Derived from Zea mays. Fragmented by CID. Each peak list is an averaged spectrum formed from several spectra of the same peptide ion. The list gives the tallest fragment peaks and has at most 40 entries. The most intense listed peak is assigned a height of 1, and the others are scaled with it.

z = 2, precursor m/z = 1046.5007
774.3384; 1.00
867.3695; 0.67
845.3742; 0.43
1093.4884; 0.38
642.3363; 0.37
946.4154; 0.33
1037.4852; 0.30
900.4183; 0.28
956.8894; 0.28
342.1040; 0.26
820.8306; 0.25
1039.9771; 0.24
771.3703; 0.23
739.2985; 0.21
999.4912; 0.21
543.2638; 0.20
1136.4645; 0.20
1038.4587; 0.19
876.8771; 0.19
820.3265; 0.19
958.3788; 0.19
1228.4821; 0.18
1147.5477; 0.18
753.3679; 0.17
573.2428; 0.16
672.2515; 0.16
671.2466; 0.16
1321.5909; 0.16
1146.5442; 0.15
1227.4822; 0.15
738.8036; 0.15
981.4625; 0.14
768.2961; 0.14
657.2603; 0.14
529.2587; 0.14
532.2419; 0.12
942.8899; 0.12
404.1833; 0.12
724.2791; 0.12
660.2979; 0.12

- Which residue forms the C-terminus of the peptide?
  Arginine (R)

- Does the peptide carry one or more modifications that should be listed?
  No, nothing to report.

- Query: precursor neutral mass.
  The value is 2090.987 Da, the product of (m/z − 1.00728) and 2.

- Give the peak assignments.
  404.1833 → y3 +NDR
532.2419 → y4 +Q
660.2979 → y6 +GA
774.3384 → y8 +GG
845.3742 → y9 +A
946.4154 → y10 +T
1093.4884 → y11 +F
1321.5909 → y13 +EV
543.2638 → b6
642.3363 → b7 +V
771.3703 → b8 +E
900.4183 → b9 +E
999.4912 → b10 +V
1146.5442 → b11 +F
753.3679 → b8-H2O
981.4625 → b10-H2O
1037.4852 → p-H2O++
1147.5477 → b11 13C

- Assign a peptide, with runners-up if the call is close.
  ELGATAVEEVFTAGGGAQNDR
Estimated confidence: almost certain

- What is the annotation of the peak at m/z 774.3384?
  m/z 774.3384 corresponds to y8, i.e. the last 8 residues (GGGAQNDR), charge 1+.

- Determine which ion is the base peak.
  Identity of m/z 774.3384: y8 - the last 8 residues (GGGAQNDR), charge 1+.

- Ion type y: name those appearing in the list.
  y3, y4, y6, y8, y9, y10, y11 and y13.